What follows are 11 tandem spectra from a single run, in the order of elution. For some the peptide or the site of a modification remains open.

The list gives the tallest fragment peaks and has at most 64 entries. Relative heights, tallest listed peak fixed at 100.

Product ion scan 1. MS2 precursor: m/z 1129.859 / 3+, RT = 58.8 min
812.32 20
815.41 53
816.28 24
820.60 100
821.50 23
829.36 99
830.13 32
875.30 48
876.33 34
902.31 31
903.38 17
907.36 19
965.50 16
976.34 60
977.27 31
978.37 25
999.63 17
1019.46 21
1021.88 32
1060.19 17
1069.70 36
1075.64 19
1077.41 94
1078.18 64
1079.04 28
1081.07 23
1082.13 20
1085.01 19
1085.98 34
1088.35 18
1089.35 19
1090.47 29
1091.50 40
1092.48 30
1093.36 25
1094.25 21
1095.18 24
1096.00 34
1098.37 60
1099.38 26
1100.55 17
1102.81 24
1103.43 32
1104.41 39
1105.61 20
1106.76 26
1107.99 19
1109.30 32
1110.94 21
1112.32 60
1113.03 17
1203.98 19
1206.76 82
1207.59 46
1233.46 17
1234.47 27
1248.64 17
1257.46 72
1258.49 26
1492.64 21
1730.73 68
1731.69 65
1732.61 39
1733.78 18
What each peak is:
815.41: b7
816.28: b7 M+1
829.36: b16(2+)
875.30: y8
876.33: y8 M+1
902.31: b8
903.38: b8 M+1
976.34: y9
977.27: y9 M+1
1021.88: b20(2+)
1104.41: y10
1105.61: y10 M+1
1206.76: b23(2+)
1233.46: y11
1257.46: b24(2+)
1730.73: y16
1731.69: y16 M+1
First choice: (cam)-KSSVDIQSPEGGDNSVPLSSIEQTPNEESSNV
Probability: 0.30
Precursor neutral mass: 3386.555 Da

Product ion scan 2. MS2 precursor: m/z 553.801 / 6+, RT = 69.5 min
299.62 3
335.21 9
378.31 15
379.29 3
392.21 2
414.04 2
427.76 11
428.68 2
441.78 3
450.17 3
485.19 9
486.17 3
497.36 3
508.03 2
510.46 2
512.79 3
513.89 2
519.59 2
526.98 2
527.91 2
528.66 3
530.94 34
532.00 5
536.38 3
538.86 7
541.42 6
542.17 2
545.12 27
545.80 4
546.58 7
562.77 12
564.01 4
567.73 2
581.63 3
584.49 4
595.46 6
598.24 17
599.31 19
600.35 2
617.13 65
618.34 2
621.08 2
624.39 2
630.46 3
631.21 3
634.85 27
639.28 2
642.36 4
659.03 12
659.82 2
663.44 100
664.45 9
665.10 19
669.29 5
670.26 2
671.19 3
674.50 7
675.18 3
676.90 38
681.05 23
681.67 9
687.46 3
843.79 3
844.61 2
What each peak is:
335.21: b7(2+)
427.76: b9(2+)
485.19: b5
486.17: b5 M+1
545.12: b16(3+)
562.77: y16(3+)
598.24: b6
669.29: b7
670.26: b7 M+1
676.90: y19(3+)
First choice: KVADALANAAGH(cam)LDDLPGALSALSDLHAHKLR
Probability: 0.20
Alternative assignments: KVADALANAAGHLDD(cam)LPGALSALSDLHAHKLR, 0.10; KVADALANAAGHLD(cam)DLPGALSALSDLHAHKLR, 0.10
Precursor neutral mass: 3316.762 Da

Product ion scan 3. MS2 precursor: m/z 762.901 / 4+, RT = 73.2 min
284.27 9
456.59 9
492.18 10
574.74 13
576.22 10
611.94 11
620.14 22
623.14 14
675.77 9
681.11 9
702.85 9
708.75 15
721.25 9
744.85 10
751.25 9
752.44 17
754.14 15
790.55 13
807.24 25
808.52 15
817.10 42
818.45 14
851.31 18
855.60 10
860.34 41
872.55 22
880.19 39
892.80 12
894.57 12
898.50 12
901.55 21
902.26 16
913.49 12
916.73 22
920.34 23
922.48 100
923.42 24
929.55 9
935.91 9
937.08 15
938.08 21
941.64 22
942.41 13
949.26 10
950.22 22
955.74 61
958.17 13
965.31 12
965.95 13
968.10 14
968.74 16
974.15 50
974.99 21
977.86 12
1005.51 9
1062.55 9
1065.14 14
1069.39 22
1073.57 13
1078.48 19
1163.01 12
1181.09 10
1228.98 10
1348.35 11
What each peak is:
492.18: y4
620.14: b19(3+)
702.85: b14(2+)
708.75: y14(2+)
807.24: y7
817.10: b16(2+)
860.34: y26(3+)
880.19: y17(2+)
920.34: y8
922.48: b28(3+) or y28(3+)
929.55: b19(2+)
937.08: y18(2+)
965.31: b10-17
1005.51: y19(2+)
1065.14: b22(2+)
1069.39: y21(2+)
1078.48: y10
First choice: (cam)-KVADALANAAGHLDDLPGALSALSDLHAHK
Probability: 0.30
Alternative assignments: KVAD(cam)ALANAAGHLDDLPGALSALSDLHAHK, 0.15; K(cam)VADALANAAGHLDDLPGALSALSDLHAHK, 0.15; KVADALANAAGH(cam)LDDLPGALSALSDLHAHK, 0.10
Precursor neutral mass: 3047.575 Da

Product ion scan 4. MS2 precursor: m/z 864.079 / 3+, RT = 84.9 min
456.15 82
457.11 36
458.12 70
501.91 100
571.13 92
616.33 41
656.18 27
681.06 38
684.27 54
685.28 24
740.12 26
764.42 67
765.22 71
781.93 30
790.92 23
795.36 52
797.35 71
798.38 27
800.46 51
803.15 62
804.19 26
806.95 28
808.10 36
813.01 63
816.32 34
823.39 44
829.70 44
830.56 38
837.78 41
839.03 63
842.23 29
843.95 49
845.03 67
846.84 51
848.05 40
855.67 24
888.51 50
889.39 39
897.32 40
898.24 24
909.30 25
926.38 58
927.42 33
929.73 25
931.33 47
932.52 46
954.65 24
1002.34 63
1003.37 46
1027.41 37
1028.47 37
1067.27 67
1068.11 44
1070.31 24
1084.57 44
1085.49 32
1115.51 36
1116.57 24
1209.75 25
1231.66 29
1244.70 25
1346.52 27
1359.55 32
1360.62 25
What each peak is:
456.15: y4
458.12: b3
571.13: y5
616.33: y11(2+)
656.18: b5
684.27: y6
685.28: y6 M+1
795.36: y14(2+)
797.35: y7
798.38: y7 M+1
897.32: b15(2+)
909.30: y8-17
926.38: y8
927.42: y8 M+1
931.33: b7
1002.34: b8
1003.37: b8 M+1
1027.41: y9
1067.27: y19(2+)
1084.57: y10
1085.49: y10 M+1
1115.51: b9
1116.57: b9 M+1
1231.66: y11
1346.52: y12
1359.55: b11
1360.62: b11 M+1
First choice: (cam)-REDPTFQALEDFGTELIDSGHR
Probability: 0.55
Alternative assignments: RED(cam)PTFQALEDFGTELIDSGHR, 0.10; RE(cam)DPTFQALEDFGTELIDSGHR, 0.10
Precursor neutral mass: 2589.215 Da

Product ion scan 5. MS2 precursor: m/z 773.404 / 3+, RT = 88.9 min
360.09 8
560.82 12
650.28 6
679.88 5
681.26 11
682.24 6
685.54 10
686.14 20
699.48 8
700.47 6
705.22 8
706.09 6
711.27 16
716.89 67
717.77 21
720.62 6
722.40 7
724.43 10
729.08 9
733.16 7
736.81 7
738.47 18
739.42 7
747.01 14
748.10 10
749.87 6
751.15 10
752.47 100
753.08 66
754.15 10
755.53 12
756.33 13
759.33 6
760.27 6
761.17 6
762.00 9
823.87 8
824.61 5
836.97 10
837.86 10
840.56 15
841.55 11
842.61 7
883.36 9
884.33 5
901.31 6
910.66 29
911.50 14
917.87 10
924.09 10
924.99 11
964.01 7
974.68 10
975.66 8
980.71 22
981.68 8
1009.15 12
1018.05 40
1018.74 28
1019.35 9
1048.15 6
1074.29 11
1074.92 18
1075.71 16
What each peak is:
679.88: y11(2+)
699.48: y6-18
716.89: y18(3+)
756.33: b7-18
836.97: y14(2+)
910.66: y15(2+)
974.68: y16(2+)
1018.05: y17(2+)
1074.92: y18(2+)
First choice: AVLSQFQADLD(cam)NLEKEITAR
Probability: 0.25
Alternative assignments: AVLSQFQADLDNLE(cam)KEITAR, 0.10
Precursor neutral mass: 2317.190 Da

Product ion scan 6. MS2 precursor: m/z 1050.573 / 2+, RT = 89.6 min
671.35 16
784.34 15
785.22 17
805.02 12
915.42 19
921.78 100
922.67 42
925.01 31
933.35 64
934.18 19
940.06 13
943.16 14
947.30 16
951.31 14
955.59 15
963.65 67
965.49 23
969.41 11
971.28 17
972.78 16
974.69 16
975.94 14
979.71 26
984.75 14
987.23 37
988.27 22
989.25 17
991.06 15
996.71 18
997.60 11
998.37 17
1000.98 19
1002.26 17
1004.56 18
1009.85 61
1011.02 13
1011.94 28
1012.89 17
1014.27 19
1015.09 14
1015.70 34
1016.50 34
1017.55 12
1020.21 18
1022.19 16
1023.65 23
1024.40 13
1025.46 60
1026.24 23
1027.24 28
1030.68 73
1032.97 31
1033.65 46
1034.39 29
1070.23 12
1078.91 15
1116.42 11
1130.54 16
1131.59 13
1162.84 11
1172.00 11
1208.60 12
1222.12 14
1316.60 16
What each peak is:
671.35: b6
784.34: b7
1130.54: y10
1131.59: y10 M+1
1316.60: y11
First choice: (cam)-LSEVANLWKELLEATAQK
Probability: 0.35
Precursor neutral mass: 2099.131 Da

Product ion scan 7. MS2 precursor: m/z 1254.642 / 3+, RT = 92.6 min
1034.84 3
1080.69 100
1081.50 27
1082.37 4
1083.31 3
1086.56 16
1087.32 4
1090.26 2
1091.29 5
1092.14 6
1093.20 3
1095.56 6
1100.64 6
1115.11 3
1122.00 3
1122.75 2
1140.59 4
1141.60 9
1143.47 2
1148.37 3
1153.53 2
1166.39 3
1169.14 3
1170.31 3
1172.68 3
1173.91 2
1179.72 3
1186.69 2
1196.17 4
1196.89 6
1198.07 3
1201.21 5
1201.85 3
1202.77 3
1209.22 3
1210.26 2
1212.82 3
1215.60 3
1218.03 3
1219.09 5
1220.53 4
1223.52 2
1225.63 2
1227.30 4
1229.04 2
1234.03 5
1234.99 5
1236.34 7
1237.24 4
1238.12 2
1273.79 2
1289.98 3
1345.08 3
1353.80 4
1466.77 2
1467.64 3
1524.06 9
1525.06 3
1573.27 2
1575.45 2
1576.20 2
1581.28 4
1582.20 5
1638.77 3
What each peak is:
1524.06: y26(2+)
First choice: SSIAELNNNIQSVSDTSSVTFQYLTLLKDMWKK isolated at M+1
Probability: 0.50
Precursor neutral mass: 3760.904 Da (M+1 peak)

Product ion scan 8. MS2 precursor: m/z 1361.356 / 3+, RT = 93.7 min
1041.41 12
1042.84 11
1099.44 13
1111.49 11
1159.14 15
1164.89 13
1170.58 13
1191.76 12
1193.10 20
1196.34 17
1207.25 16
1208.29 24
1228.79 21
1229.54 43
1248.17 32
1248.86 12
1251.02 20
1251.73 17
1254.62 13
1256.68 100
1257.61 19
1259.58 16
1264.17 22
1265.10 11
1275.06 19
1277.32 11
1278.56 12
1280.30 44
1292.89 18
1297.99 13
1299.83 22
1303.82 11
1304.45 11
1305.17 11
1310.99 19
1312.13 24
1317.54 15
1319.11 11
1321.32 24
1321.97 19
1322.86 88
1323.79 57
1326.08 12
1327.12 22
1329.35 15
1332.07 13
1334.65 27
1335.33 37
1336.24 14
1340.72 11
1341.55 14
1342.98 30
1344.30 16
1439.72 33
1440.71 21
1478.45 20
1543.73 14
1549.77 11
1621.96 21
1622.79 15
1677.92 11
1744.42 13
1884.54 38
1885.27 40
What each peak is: nothing assigned
First choice: unidentified
Precursor neutral mass: 4081.046 Da

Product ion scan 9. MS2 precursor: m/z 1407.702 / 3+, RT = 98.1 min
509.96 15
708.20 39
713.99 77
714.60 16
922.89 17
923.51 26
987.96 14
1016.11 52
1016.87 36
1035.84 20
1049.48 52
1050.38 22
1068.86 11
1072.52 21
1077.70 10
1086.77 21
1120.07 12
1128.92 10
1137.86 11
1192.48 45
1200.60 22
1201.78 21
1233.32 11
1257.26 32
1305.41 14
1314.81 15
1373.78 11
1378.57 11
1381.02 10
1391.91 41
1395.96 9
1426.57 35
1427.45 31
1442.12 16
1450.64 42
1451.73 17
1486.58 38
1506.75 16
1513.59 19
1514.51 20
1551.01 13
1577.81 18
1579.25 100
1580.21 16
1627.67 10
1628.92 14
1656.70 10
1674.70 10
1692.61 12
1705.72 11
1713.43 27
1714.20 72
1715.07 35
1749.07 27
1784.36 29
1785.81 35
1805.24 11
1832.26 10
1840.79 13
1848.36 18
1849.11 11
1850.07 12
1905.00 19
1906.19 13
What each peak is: nothing assigned
First choice: unidentified
Precursor neutral mass: 4220.084 Da

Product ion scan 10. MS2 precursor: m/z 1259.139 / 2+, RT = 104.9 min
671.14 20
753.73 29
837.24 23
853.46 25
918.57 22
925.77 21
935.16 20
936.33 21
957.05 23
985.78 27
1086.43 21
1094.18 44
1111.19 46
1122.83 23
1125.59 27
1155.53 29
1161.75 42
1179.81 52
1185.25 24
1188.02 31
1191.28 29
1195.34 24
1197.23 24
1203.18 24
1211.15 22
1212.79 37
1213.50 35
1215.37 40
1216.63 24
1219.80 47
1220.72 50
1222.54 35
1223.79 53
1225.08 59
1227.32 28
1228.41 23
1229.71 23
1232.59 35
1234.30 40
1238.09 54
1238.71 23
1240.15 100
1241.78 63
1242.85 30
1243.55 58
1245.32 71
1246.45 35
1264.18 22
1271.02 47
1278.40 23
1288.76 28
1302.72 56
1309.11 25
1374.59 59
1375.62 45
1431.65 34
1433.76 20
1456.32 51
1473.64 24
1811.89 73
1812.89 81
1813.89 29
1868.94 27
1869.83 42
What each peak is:
837.24: y7
936.33: y8
957.05: y18(2+)
1125.59: b11-18
1245.32: y11
1246.45: y11 M+1
1374.59: y12
1375.62: y12 M+1
1473.64: y13
1811.89: y17
1812.89: y17 M+1
First choice: (cam)-GDDFLTPAGLVEPLVVDFGNAWK
Probability: 0.35
Precursor neutral mass: 2516.263 Da

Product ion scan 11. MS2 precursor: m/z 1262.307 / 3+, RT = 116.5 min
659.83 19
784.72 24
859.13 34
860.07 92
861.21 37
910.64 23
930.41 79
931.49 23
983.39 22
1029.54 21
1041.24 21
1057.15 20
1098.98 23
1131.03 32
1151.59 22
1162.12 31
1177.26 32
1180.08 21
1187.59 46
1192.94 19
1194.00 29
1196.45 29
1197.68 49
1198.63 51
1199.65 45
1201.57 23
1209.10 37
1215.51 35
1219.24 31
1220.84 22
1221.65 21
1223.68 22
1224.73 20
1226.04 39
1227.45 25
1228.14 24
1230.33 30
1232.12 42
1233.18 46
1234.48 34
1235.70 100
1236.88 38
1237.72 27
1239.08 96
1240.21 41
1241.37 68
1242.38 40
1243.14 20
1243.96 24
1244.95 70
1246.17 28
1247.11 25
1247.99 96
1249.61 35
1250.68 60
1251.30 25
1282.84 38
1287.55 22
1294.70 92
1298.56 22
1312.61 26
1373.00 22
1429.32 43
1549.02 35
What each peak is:
859.13: y17(2+)
930.41: y10
931.49: y10 M+1
1029.54: y11
1057.15: y21-18(2+)
1151.59: b11-18
1187.59: y23(2+)
1197.68: y13
1228.14: b22-18(2+)
1243.96: y24(2+)
1294.70: b23(2+)
1298.56: b12
1312.61: y14
1373.00: y26(2+)
1549.02: b29(2+)
First choice: ALNALC(cam)NGLIEELN(deam)QALETFEQDPAVGAIVLTGGDK
Probability: 0.30
Alternative assignments: ALNALC(cam)NGLIEELNQ(deam)ALETFEQDPAVGAIVLTGGDK, 0.20; ALNALC(cam)N(deam)GLIEELNQALETFEQDPAVGAIVLTGGDK, 0.15; ALNALC(cam)NGLIEELNQALETFEQ(deam)DPAVGAIVLTGGDK, 0.10
Precursor neutral mass: 3783.899 Da

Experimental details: Proteins were digested with trypsin. Fragmentation by CID. The fragment scans are low resolution (about ±0.5 m/z).